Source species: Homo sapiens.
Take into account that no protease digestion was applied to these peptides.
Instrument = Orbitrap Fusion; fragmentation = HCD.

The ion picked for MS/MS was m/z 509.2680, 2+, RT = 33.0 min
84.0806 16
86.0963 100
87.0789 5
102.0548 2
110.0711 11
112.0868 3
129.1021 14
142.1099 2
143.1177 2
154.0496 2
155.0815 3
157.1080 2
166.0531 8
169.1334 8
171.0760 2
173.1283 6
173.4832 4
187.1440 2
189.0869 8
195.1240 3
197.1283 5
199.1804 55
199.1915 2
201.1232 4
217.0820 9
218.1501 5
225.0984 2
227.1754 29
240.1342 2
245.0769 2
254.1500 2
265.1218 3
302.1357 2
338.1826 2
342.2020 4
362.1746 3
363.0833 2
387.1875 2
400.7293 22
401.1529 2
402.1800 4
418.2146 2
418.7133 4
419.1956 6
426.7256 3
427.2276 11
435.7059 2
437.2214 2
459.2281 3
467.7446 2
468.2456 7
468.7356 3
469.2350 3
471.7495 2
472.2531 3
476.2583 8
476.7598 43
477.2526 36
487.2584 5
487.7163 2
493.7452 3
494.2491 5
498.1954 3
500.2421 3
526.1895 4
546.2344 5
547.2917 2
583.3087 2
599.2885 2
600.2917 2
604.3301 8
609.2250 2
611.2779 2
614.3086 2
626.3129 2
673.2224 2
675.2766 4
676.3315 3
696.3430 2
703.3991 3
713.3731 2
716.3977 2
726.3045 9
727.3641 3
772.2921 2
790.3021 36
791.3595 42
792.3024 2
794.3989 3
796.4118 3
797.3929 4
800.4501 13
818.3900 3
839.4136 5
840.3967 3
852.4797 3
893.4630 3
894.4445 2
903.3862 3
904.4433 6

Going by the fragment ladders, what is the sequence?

Precursor: m/z 509.2680; charge: 2+; neutral mass: 1016.521 Da.

The y series is read from the C-terminus and starts from water plus a proton (19.018):
y1 166.0531: +147.0353 = M(+15.99)
y2 265.1218: +99.0687 = V
y3 362.1746: +97.0528 = P
y4 419.1956: +57.0210 = G
y5 547.2917: +128.0961 = K
y6 676.3315: +129.0398 = E
y7 791.3595: +115.0280 = D
y8 904.4433: +113.0838 = L/I
Spacing between the final y ion and MH+: 113.09 = L/I

Reading from the N-terminal end, the b series starts at a proton (1.007):
b2 227.1754: +226.1681 = a mass that would fit L/I + L/I
b3 342.2020: +115.0266 = D
b(n) 852.4797: +510.2777 = a gap, left open
From the last b ion up to MH+ less water: 147.04 = M(+15.99)

Peptide: IIDEKGPVM[Oxidation] | calculated mass: 1016.521 Da. The ladders do not distinguish L from I.

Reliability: very strong
Marked peaks: 86.0963: immonium L/I, 199.1804: a2, 791.3595: y7, 227.1754: b2, 84.0806: immonium K-NH3, 166.0531: y1, 419.1956: y4, 904.4433: y8, 342.2020: b3, 201.1232: y2-CH4SO, 265.1218: y2, 727.3641: y7-CH4SO, 852.4797: b8, 676.3315: y6, 362.1746: y3, 254.1500: internal GPV, 547.2917: y5, 102.0548: immonium E